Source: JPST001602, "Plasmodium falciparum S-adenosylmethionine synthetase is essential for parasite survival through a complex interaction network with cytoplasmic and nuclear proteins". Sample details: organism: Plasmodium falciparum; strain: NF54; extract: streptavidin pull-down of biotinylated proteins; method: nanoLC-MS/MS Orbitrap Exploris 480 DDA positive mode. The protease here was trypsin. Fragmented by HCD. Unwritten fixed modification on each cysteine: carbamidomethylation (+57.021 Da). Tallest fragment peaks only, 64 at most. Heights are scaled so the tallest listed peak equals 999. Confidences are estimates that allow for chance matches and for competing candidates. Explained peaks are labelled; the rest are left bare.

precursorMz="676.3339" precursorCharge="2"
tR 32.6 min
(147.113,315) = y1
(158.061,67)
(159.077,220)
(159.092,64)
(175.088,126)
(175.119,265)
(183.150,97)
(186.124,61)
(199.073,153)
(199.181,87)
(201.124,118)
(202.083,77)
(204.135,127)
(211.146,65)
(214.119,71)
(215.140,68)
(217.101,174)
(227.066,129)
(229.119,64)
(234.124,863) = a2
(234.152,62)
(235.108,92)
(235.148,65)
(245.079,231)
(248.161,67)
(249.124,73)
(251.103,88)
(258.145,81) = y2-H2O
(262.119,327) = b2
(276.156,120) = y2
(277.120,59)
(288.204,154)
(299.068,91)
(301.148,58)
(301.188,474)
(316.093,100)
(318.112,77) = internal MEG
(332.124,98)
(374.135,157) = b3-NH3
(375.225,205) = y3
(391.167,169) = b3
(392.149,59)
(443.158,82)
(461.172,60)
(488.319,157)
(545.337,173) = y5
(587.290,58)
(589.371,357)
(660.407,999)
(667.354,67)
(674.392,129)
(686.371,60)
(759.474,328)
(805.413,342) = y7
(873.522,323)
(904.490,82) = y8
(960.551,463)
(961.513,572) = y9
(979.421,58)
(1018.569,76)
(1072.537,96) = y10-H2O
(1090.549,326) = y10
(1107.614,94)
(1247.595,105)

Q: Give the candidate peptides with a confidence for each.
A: NFEGVMEGIVEK (confidence 99%)
Likely also present: EDFSNVATSIIR, 2+, precursor 676.35. Ions: y1 (175.119), b2 (245.079), y2 (288.204), b3 (392.149), y4 (488.319), y5 (589.371), y6 (660.407), y7 (759.474), y8 (873.522), y9 (960.551), y10 (1107.614)